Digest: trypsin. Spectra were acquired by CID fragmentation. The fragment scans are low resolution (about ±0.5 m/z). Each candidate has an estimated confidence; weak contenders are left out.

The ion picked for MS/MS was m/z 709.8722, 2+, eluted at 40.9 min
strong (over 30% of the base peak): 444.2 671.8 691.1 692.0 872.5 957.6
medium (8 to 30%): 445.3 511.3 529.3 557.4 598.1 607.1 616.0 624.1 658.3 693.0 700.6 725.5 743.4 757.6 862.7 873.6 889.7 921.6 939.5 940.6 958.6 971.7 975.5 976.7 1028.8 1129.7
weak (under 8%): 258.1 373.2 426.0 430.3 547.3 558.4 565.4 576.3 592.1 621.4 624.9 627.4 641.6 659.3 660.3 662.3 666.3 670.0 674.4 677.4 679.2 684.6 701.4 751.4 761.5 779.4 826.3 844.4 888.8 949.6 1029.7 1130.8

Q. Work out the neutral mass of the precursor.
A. (m/z − 1.00728) × 2 = 1417.730 Da.

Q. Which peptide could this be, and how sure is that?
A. TSTTGVDVTIPAEK
Chance of being right: 99%

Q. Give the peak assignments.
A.
- 258.1: y2-18
- 373.2: b4-18
- 430.3: b5-18
- 444.2: y4
- 445.3: y4 isotope
- 529.3: b6-18
- 547.3: b6
- 557.4: y5
- 558.4: y5 isotope
- 565.4: y11^2
- 607.1: y12-18^2
- 616.0: y12^2
- 658.3: y6
- 659.3: y6 isotope
- 662.3: b7
- 743.4: b8-18
- 757.6: y7
- 761.5: b8
- 844.4: b9-18
- 862.7: b9
- 872.5: y8
- 873.6: y8 isotope
- 957.6: b10-18
- 958.6: b10-18 isotope
- 971.7: y9
- 975.5: b10
- 976.7: b10 isotope
- 1028.8: y10
- 1029.7: y10 isotope
- 1129.7: y11
- 1130.8: y11 isotope

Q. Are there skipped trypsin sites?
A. The peptide contains none.

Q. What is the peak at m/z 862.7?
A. The peak at m/z 862.7 is the ion b9, which here means the first 9 residues (TSTTGVDVT), charge 1+.

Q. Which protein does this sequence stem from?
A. DUF1680 family protein (SAMN02745229_03546, A0A1M6DJG9, Butyrivibrio fibrisolvens), residues 555 to 568.

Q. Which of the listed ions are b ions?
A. b6, b7, b8, b9 and b10.